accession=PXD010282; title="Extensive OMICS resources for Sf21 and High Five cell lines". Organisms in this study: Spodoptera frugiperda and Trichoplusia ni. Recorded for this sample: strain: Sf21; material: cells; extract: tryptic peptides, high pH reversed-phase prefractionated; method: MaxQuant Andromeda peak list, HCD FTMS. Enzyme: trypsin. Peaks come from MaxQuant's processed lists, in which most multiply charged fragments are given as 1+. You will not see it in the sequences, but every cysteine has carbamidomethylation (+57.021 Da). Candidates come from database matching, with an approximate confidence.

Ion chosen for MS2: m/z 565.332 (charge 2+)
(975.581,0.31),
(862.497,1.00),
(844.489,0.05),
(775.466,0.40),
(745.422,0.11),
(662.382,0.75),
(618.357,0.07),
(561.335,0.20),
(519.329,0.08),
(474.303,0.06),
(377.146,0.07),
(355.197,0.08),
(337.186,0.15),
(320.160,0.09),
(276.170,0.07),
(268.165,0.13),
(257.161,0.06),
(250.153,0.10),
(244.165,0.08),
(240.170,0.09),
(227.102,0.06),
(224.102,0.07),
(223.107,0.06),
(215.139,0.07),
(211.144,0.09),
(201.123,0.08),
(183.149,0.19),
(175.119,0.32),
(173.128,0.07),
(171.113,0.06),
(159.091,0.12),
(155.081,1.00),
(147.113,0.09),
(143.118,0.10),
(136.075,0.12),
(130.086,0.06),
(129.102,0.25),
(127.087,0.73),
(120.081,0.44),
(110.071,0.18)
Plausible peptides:
  GPLSITSSLVR | 99%
Explained intensity: 73%; Order taken from the database: G1-P2, S8-V10
Explained peaks: a2 at 127.087, b2 at 155.081, int(LS-CO) at 173.128, y1 at 175.119, int(PL-CO) at 183.149, int(LS) at 201.123, int(PL) at 211.144, int(IT) at 215.139, a3 at 240.170, b3-H2O at 250.153, y2-NH3 at 257.161, b3 at 268.165, b4-H2O at 337.186, b4 at 355.197, y4 at 474.303, y5 at 561.335, y6 at 662.382, y7 at 775.466, y8-H2O at 844.489, y8 at 862.497, y9 at 975.581